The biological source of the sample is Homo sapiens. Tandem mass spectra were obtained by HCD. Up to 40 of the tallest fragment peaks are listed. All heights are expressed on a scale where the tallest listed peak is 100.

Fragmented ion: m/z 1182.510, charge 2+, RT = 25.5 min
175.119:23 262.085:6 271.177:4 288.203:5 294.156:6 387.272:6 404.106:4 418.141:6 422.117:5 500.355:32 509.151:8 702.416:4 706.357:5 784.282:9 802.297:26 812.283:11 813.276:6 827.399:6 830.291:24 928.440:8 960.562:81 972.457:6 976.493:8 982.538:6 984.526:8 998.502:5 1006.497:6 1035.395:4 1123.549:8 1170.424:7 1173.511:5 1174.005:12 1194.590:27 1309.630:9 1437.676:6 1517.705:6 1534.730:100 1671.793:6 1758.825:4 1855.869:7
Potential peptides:
  C(cam)TC(cam)SPSHPQDAFC(cam)NSDIVIR - 99%
Mods: carbamidomethylation on C1, carbamidomethylation on C3 and carbamidomethylation on C13
Formula: C96H150N30O34S3
Backbone bonds with an ion: 16 of 19
Protein's organism: Homo sapiens
Order not shown by the fragments: C1-T2, C13-N14, S15-D16
Ion assignments:
175.119 23 y1
262.085 6 b2
271.177 4 y2-NH3
288.203 5 y2
294.156 6 ?
387.272 6 y3
404.106 4 b3-H2O
418.141 6 ?
422.117 5 b3
500.355 32 y4
509.151 8 b4
702.416 4 y6
706.357 5 ?
784.282 9 ?
802.297 26 a7
812.283 11 b7-H2O
813.276 6 ?
827.399 6 y14-H2O++
830.291 24 b7
928.440 8 y16++
960.562 81 ?
972.457 6 ?
976.493 8 y8
982.538 6 ?
984.526 8 ?
998.502 5 ?
1006.497 6 ?
1035.395 4 ?
1123.549 8 y9
1170.424 7 b10
1173.511 5 p-H2O++
1174.005 12 p-NH3++
1194.590 27 y10
1309.630 9 y11
1437.676 6 y12
1517.705 6 y13-NH3
1534.730 100 y13
1671.793 6 y14
1758.825 4 y15
1855.869 7 y16